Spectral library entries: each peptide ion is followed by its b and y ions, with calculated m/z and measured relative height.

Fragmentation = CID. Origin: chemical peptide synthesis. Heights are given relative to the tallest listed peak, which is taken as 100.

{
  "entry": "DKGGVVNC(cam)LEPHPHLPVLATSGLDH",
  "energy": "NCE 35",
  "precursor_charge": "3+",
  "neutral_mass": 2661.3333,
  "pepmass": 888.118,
  "ions": [[271.10, 3, "y2"], [301.15, 1, "b3"], [315.15, 1, "y6++"], [358.17, 1, "b4"], [384.19, 1, "y3"], [407.21, 1, "y8++"], [441.21, 4, "y4"], [457.24, 7, "b5"], [472.24, 2, "b9++"], [505.27, 1, "y10++"], [528.24, 5, "y5"], [556.31, 7, "b6"], [585.28, 3, "b11++"], [629.29, 8, "y6"], [630.34, 2, "y12++"], [653.81, 6, "b12++"], [670.35, 6, "b7"], [678.87, 31, "y13++"], [700.33, 9, "y7"], [702.34, 2, "b13++"], [747.40, 7, "y14++"], [770.87, 20, "b14++"], [795.92, 100, "y15++"], [813.41, 29, "y8"], [827.41, 56, "b15++"], [830.38, 15, "b8"], [860.44, 31, "y16++"], [875.94, 12, "b16++"], [912.48, 6, "y9"], [916.99, 6, "y17++"], [925.47, 9, "b17++"], [943.47, 7, "b9"], [982.01, 8, "b18++"], [997.00, 7, "y18++"], [1009.53, 65, "y10"], [1017.53, 5, "b19++"], [1054.02, 30, "y19++"], [1068.06, 6, "b20++"], [1072.51, 58, "b10"], [1103.56, 34, "y20++"], [1111.57, 6, "b21++"], [1122.62, 12, "y11"], [1140.08, 10, "b22++"], [1153.09, 3, "y21++"], [1169.56, 3, "b11"], [1181.60, 9, "y22++"], [1196.63, 21, "b23++"], [1210.11, 48, "y23++"], [1254.14, 61, "b24++"], [1259.67, 4, "y12"], [1306.62, 22, "b12"], [1356.73, 15, "y13"], [1403.67, 1, "b13"], [1493.79, 1, "y14"], [1540.73, 1, "b14"], [1590.84, 2, "y15"], [1653.82, 1, "b15"], [1719.88, 1, "y16"], [1849.94, 1, "b17"]]
}

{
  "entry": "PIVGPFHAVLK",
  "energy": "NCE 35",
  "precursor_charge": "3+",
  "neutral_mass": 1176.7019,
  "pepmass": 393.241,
  "ions": [[147.11, 5, "y1"], [180.14, 1, "y3++"], [211.14, 19, "b2"], [260.20, 3, "y2"], [284.18, 8, "y5++"], [310.21, 4, "b3"], [357.72, 1, "y6++"], [359.27, 3, "y3"], [367.23, 3, "b4"], [374.71, 20, "b7++"], [406.24, 21, "y7++"], [410.23, 7, "b8++"], [430.30, 12, "y4"], [434.76, 37, "y8++"], [459.76, 10, "b9++"], [464.29, 4, "b5"], [484.29, 100, "y9++"], [516.31, 8, "b10++"], [540.83, 20, "y10++"], [567.36, 6, "y5"], [611.36, 6, "b6"], [714.43, 1, "y6"], [748.41, 1, "b7"], [811.48, 1, "y7"], [819.45, 1, "b8"], [868.50, 2, "y8"], [918.52, 1, "b9"], [967.57, 1, "y9"]]
}

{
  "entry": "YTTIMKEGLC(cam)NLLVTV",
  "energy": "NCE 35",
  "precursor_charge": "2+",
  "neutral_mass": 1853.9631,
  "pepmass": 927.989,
  "ions": [[265.12, 1, "b2"], [318.20, 6, "y3"], [366.17, 24, "b3"], [431.29, 6, "y4"], [479.25, 8, "b4"], [519.27, 1, "b9++"], [544.37, 4, "y5"], [599.29, 3, "b10++"], [610.29, 20, "b5"], [623.35, 11, "y11++"], [656.31, 9, "b11++"], [658.41, 6, "y6"], [712.85, 46, "b12++"], [738.39, 32, "b6"], [745.41, 13, "y13++"], [769.39, 51, "b13++"], [818.93, 81, "b14++"], [846.46, 8, "y15++"], [867.43, 23, "b7"], [869.45, 100, "b15++"], [924.45, 1, "b8"], [931.53, 1, "y8"], [988.55, 5, "y9"], [1037.53, 37, "b9"], [1117.59, 12, "y10"], [1197.56, 23, "b10"], [1245.69, 16, "y11"], [1311.61, 10, "b11"], [1376.73, 16, "y12"], [1424.69, 28, "b12"], [1489.81, 3, "y13"], [1537.78, 37, "b13"], [1590.86, 2, "y14"], [1636.84, 17, "b14"]]
}

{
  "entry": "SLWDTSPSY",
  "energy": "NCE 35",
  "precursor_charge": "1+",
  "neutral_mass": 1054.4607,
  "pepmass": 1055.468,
  "ions": [[366.17, 22, "y3"], [387.20, 2, "b3"], [453.20, 18, "y4"], [502.23, 7, "b4"], [554.25, 7, "y5"], [603.28, 9, "b5"], [669.27, 9, "y6"], [690.31, 100, "b6"], [787.36, 3, "b7"], [855.35, 34, "y7"], [874.39, 15, "b8"], [968.44, 1, "y8"]]
}

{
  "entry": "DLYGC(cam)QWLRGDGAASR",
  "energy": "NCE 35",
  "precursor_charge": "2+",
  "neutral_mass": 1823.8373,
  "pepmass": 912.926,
  "ions": [[262.15, 1, "y2"], [333.19, 1, "y3"], [392.18, 1, "b3"], [395.20, 1, "y8++"], [404.23, 1, "y4"], [449.20, 1, "b4"], [451.74, 1, "y9++"], [461.25, 40, "y5"], [544.78, 1, "y10++"], [576.27, 1, "y6"], [608.81, 1, "y11++"], [609.23, 1, "b5"], [625.29, 1, "b10++"], [633.30, 7, "y7"], [688.83, 2, "y12++"], [711.32, 1, "b12++"], [717.34, 2, "y13++"], [737.29, 1, "b6"], [782.35, 1, "b14++"], [789.40, 1, "y8"], [798.87, 4, "y14++"], [825.87, 1, "b15++"], [855.41, 100, "y15++"], [902.48, 1, "y9"], [923.37, 1, "b7"], [1036.46, 1, "b8"], [1088.56, 1, "y10"], [1192.56, 4, "b9"], [1216.62, 1, "y11"], [1249.58, 8, "b10"], [1364.61, 46, "b11"], [1376.65, 1, "y12"], [1421.63, 2, "b12"], [1433.67, 1, "y13"], [1492.66, 1, "b13"], [1563.70, 2, "b14"], [1650.73, 2, "b15"]]
}

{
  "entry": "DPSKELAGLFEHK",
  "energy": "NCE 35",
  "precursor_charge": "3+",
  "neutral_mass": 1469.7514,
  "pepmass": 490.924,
  "ions": [[147.11, 3, "y1"], [207.11, 1, "y3++"], [213.09, 10, "b2"], [279.13, 1, "b5++"], [280.64, 17, "y4++"], [284.17, 15, "y2"], [300.12, 9, "b3"], [335.67, 4, "b6++"], [337.19, 14, "y5++"], [365.70, 52, "y6++"], [371.19, 14, "b7++"], [399.70, 11, "b8++"], [401.22, 23, "y7++"], [413.21, 18, "y3"], [428.21, 3, "b4"], [456.25, 20, "b9++"], [457.76, 12, "y8++"], [522.28, 9, "y9++"], [529.78, 5, "b10++"], [557.26, 8, "b5"], [560.28, 100, "y4"], [586.33, 16, "y10++"], [594.30, 3, "b11++"], [629.84, 45, "y11++"], [662.83, 26, "b12++"], [670.34, 16, "b6"], [673.37, 12, "y5"], [678.37, 13, "y12++"], [730.39, 48, "y6"], [741.38, 18, "b7"], [798.40, 35, "b8"], [801.43, 8, "y7"], [911.48, 11, "b9"], [914.51, 1, "y8"], [1043.55, 1, "y9"], [1058.55, 1, "b10"], [1171.65, 1, "y10"], [1187.59, 2, "b11"]]
}

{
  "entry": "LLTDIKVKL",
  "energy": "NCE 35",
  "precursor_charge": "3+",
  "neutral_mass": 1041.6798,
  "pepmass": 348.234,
  "ions": [[132.10, 1, "y1"], [180.14, 1, "y3++"], [227.18, 17, "b2"], [244.18, 1, "y4++"], [260.20, 1, "y2"], [300.73, 100, "y5++"], [328.22, 1, "b3"], [358.24, 1, "y6++"], [359.27, 2, "y3"], [408.76, 84, "y7++"], [443.25, 19, "b4"], [456.30, 2, "b8++"], [465.31, 28, "y8++"], [487.36, 2, "y4"], [556.33, 1, "b5"], [600.44, 1, "y5"], [684.43, 1, "b6"], [715.47, 1, "y6"], [816.52, 1, "y7"]]
}

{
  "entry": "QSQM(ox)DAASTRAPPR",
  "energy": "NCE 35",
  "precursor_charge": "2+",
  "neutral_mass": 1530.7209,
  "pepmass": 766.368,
  "ions": [[272.17, 2, "y2"], [344.16, 1, "b3"], [369.22, 19, "y3"], [392.72, 1, "y7++"], [428.24, 1, "y8++"], [440.26, 11, "y4"], [463.76, 100, "y9++"], [491.19, 2, "b4"], [521.28, 1, "y10++"], [546.74, 1, "b10++"], [596.36, 2, "y5"], [606.22, 19, "b5"], [658.82, 11, "y12++"], [677.26, 4, "b6"], [679.31, 3, "b13++"], [697.41, 10, "y6"], [702.34, 35, "y13++"], [748.29, 80, "b7"], [784.44, 2, "y7"], [835.33, 8, "b8"], [855.48, 5, "y8"], [926.52, 69, "y9"], [1041.54, 2, "y10"], [1092.47, 6, "b10"], [1163.51, 12, "b11"], [1188.58, 1, "y11"], [1316.64, 2, "y12"], [1357.62, 2, "b13"]]
}

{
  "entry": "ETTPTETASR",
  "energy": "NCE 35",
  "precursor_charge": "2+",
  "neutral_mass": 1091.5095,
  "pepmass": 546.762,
  "ions": [[175.12, 3, "y1"], [231.10, 2, "b2"], [262.15, 12, "y2"], [282.14, 1, "y5++"], [332.15, 4, "b3"], [333.19, 20, "y3"], [381.19, 100, "y7++"], [429.20, 2, "b4"], [431.72, 21, "y8++"], [434.24, 45, "y4"], [482.24, 2, "y9++"], [530.25, 1, "b5"], [563.28, 13, "y5"], [659.29, 1, "b6"], [664.33, 4, "y6"], [760.34, 1, "b7"], [761.38, 42, "y7"], [831.37, 1, "b8"], [862.43, 9, "y8"], [918.41, 1, "b9"], [963.47, 1, "y9"]]
}

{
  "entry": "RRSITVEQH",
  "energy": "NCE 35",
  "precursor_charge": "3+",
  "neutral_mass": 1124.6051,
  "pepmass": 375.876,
  "ions": [[156.08, 30, "y1"], [157.11, 3, "b2++"], [200.62, 2, "b3++"], [207.09, 1, "y3++"], [257.17, 1, "b4++"], [284.14, 4, "y2"], [307.15, 2, "y5++"], [307.69, 2, "b5++"], [313.21, 1, "b2"], [357.22, 7, "b6++"], [363.69, 14, "y6++"], [400.24, 1, "b3"], [413.18, 4, "y3"], [421.75, 94, "b7++"], [485.26, 1, "y8++"], [485.78, 100, "b8++"], [512.25, 3, "y4"], [513.33, 1, "b4"], [613.29, 1, "y5"], [614.37, 1, "b5"], [713.44, 1, "b6"], [726.38, 1, "y6"], [813.41, 1, "y7"], [842.48, 1, "b7"]]
}

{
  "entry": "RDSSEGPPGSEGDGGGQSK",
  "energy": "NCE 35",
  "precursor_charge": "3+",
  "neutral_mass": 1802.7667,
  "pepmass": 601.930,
  "ions": [[210.12, 1, "y4++"], [234.14, 6, "y2"], [238.63, 1, "y5++"], [267.14, 1, "y6++"], [272.14, 2, "b2"], [288.12, 1, "b5++"], [316.64, 3, "b6++"], [324.65, 3, "y7++"], [353.16, 4, "y8++"], [359.17, 2, "b3"], [362.20, 3, "y3"], [365.16, 21, "b7++"], [413.69, 23, "b8++"], [417.68, 3, "y9++"], [419.22, 7, "y4"], [442.20, 20, "b9++"], [446.20, 6, "b4"], [461.20, 11, "y10++"], [476.25, 32, "y5"], [485.71, 47, "b10++"], [533.27, 26, "y6"], [538.24, 12, "y12++"], [550.24, 98, "b11++"], [575.24, 32, "b5"], [578.75, 23, "b12++"], [586.76, 37, "y13++"], [615.27, 26, "y14++"], [632.26, 74, "b6"], [636.26, 24, "b13++"], [648.29, 25, "y7"], [664.77, 19, "b14++"], [679.79, 4, "y15++"], [693.28, 8, "b15++"], [705.32, 100, "y8"], [721.79, 3, "b16++"], [723.31, 2, "y16++"], [729.32, 10, "b7"], [766.83, 1, "y17++"], [785.82, 20, "b17++"], [824.34, 1, "y18++"], [826.37, 1, "b8"], [829.34, 10, "b18++"], [834.36, 27, "y9"], [883.39, 11, "b9"], [921.39, 12, "y10"], [970.42, 7, "b10"], [978.41, 11, "y11"], [1075.47, 26, "y12"], [1099.47, 3, "b11"], [1156.49, 1, "b12"], [1172.52, 1, "y13"], [1229.54, 1, "y14"], [1271.51, 1, "b13"], [1442.58, 1, "b16"], [1445.61, 1, "y16"]]
}

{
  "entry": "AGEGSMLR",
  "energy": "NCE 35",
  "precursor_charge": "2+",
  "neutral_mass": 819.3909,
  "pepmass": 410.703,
  "ions": [[129.07, 18, "b2"], [175.12, 24, "y1"], [258.11, 21, "b3"], [282.15, 2, "y5++"], [288.20, 23, "y2"], [315.13, 10, "b4"], [346.67, 27, "y6++"], [375.18, 26, "y7++"], [402.16, 100, "b5"], [419.24, 15, "y3"], [506.28, 20, "y4"], [533.20, 5, "b6"], [563.30, 66, "y5"], [646.29, 6, "b7"], [692.34, 19, "y6"], [749.36, 6, "y7"]]
}

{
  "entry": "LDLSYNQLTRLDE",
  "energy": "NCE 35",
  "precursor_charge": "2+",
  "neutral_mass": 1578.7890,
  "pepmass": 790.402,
  "ions": [[229.12, 1, "b2"], [263.09, 5, "y2"], [342.20, 3, "b3"], [376.17, 8, "y3"], [429.23, 2, "b4"], [532.27, 26, "y4"], [576.29, 2, "y9++"], [592.30, 18, "b5"], [602.82, 26, "b10++"], [619.80, 2, "y10++"], [633.32, 18, "y5"], [659.36, 38, "b11++"], [676.35, 23, "y11++"], [706.34, 3, "b6"], [716.88, 100, "b12++"], [746.40, 11, "y6"], [834.40, 5, "b7"], [874.46, 9, "y7"], [947.48, 9, "b8"], [988.51, 22, "y8"], [1048.53, 11, "b9"], [1151.57, 9, "y9"], [1204.63, 36, "b10"], [1238.60, 11, "y10"], [1317.72, 21, "b11"], [1351.69, 1, "y11"], [1432.74, 2, "b12"], [1466.71, 1, "y12"]]
}